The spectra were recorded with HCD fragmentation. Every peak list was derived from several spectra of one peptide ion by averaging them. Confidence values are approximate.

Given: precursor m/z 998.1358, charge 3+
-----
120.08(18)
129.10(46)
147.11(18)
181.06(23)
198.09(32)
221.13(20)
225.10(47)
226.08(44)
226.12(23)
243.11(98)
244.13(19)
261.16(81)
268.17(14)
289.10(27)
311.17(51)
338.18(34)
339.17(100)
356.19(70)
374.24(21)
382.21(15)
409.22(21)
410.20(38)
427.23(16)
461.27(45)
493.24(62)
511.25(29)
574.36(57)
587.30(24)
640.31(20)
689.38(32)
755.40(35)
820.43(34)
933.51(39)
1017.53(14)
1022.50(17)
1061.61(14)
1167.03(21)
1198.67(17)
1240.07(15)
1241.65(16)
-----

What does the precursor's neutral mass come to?
Result 2991.386 Da; calc: (m/z − 1.00728) × 3.

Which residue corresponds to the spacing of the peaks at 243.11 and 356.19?
A residue mass of 113.08, that of leucine or isoleucine (L/I), matches the observed gap of 113.08.

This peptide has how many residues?
Residue count: 25.

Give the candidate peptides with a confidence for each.
QNLATFC[Carbamyl]QTWDDDNVHKLMDLSINK
ID confidence: 99%
Other candidates: n/a

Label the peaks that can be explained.
b3-NH3	339.17
b2	243.11
y2	261.16
b3	356.19
y5	574.36
b2-H2O	225.10
y1-H2O	129.10
y4	461.27
b2-NH3	226.08
y8	933.51
b4-NH3	410.20
y13-NH3 2+	755.40
b3-H2O	338.18
y7	820.43
y6	689.38
b5-NH3	511.25
y3	374.24
b4-H2O	409.22
y2-NH3	244.13
imm F	120.08
y1	147.11
y17 2+	1022.50
y10	1198.67
b4	427.23
y9	1061.61

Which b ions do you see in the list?
b2, b3 and b4.

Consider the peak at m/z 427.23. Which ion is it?
m/z 427.23 is due to b4, that is, the first 4 residues (QNLA), charge 1+.